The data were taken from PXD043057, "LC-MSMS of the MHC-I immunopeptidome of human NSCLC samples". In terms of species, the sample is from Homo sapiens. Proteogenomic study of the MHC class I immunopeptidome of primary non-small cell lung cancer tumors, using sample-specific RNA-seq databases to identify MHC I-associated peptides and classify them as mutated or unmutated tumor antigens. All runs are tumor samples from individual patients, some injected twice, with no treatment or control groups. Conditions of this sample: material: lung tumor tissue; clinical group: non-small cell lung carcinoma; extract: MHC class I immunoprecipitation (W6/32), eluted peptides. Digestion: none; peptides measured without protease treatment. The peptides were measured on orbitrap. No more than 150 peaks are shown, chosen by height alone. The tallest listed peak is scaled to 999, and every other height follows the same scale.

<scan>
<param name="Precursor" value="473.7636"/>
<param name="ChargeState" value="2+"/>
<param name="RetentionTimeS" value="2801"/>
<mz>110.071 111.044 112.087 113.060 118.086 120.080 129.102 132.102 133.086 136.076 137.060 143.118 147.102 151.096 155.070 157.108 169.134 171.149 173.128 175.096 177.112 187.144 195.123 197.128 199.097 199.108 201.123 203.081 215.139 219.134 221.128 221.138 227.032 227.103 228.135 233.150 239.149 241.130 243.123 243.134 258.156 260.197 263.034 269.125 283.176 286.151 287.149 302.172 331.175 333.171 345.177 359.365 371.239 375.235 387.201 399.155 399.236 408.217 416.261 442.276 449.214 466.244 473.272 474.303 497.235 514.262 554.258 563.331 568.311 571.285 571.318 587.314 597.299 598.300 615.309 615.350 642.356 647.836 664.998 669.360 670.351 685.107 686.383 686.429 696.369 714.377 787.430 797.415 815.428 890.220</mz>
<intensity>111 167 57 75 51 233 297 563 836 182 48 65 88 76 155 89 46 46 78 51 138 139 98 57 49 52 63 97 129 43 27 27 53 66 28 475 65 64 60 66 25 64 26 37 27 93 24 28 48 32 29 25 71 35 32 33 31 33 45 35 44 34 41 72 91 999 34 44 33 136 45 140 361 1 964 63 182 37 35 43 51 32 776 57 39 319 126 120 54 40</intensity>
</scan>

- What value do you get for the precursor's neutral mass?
  First m/z − 1.00728, then × 2: 945.513 Da.

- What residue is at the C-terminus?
  Leucine or isoleucine, i.e. L/I.

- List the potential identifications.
  RELDTVTL (confidence 99%)

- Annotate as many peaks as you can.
  112.087 [imm(R-17)]; 132.102 [y1]; 173.128 [internal TV-28]; 201.123 [internal TV]; 215.139 [y2-18]; 233.150 [y2]; 243.134 [internal EL]; 258.156 [a2]; 269.125 [b2-17]; 286.151 [b2]; 302.172 [internal TVT]; 371.239 [a3]; 399.236 [b3]; 408.217 [b7^2]; 497.235 [b4-17]; 514.262 [b4]; 587.314 [a5]; 597.299 [b5-18]; 598.300 [b5-18 isotope]; 615.309 [b5]; 686.383 [a6]; 696.369 [b6-18]; 714.377 [b6]; 787.430 [a7]; 797.415 [b7-18]; 815.428 [b7]

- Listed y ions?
  y1 and y2.

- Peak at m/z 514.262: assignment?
  m/z 514.262 represents b4, namely the first 4 residues (RELD), charge 1+.

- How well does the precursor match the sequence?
  Calculated m/z: 473.7638; error: -0.5 ppm.

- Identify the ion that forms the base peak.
  It is b4 at m/z 514.262: the first 4 residues (RELD), charge 1+.